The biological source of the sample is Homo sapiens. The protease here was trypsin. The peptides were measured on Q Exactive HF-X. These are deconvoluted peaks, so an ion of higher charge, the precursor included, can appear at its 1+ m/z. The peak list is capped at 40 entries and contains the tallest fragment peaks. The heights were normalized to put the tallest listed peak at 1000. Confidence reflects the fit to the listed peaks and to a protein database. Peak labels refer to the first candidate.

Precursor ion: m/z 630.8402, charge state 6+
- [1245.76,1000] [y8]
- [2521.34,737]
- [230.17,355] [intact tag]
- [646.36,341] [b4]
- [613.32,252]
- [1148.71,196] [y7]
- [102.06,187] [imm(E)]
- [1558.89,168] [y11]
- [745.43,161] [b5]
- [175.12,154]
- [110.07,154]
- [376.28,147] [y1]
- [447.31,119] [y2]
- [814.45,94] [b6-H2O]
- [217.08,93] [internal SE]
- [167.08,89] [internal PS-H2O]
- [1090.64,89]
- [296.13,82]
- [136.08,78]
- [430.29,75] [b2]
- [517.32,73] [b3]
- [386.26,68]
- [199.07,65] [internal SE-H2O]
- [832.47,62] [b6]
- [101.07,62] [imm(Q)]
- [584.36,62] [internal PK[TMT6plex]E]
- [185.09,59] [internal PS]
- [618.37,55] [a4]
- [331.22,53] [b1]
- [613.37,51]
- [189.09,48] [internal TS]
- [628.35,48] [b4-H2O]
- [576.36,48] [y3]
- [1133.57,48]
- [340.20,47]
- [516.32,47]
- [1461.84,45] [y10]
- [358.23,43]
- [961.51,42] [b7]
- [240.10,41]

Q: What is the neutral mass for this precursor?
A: Applying (m/z − 1.00728) × 6 yields 3778.998 Da.

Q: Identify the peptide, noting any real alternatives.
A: [TMT6plex]-TVSEVSEQPK[TMT6plex]ETSMTEPSEPGSK[TMT6plex]AEAK[TMT6plex] - 99%

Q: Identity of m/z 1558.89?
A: The annotation at m/z 1558.89 is y11, which stands for the last 11 residues (PSEPGSKAEAK), charge 1+.

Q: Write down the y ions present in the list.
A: y1, y2, y3, y7, y8, y10 and y11.

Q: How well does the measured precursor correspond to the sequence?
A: Compared with the calculated m/z (630.8399), the error amounts to +0.5 ppm.